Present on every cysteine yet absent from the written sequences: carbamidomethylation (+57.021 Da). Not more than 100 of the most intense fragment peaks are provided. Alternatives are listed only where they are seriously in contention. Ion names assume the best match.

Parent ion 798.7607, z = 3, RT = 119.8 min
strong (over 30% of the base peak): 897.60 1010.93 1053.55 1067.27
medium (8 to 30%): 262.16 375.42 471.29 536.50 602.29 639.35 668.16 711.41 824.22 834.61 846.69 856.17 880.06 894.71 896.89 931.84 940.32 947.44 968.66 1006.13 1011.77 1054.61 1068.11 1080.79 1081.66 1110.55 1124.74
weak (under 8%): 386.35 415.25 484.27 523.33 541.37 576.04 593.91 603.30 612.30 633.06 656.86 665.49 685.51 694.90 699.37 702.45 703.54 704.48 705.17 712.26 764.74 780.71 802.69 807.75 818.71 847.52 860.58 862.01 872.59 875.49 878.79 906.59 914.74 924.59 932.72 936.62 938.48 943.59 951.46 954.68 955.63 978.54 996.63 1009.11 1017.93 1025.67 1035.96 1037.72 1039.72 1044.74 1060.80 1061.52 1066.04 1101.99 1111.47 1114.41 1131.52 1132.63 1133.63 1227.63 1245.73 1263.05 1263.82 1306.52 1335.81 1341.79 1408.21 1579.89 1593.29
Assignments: 1010.93 is b19++, 1053.55 is b10, 1067.27 is b20++, 940.32 is b9, 262.16 is y2, 846.69 is b16++, 1054.61 is b10 isotope, 896.89 is b17++, 668.16 is b13++, 1110.55 is b21++, 471.29 is y4-NH3, 375.42 is y3, 602.29 is y5, 703.54 is y6, 1341.79 is y12, 1132.63 is b11-H2O, 1133.63 is b11-H2O isotope, 603.30 is y5 isotope, 1245.73 is b12-H2O, 1131.52 is y10, 484.27 is b5
Peptide candidates:
  VPTADLEDVLPLAEDITNILSK[+27.9949]	0.75
  VPTADLEDVLPLAEDITNILS[+27.9949]K	0.15
These differ only in where the modification sits.
Species: Homo sapiens

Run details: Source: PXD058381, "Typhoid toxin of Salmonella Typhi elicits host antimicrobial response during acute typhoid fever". Source organism: Homo sapiens. The sample: material: blood plasma, immunodepleted of 14 abundant proteins. Digestion of the proteins employed trypsin. The instrument was LTQ Orbitrap Elite, and the fragmentation method was CID. Expect fragment mass errors of up to 0.5 m/z.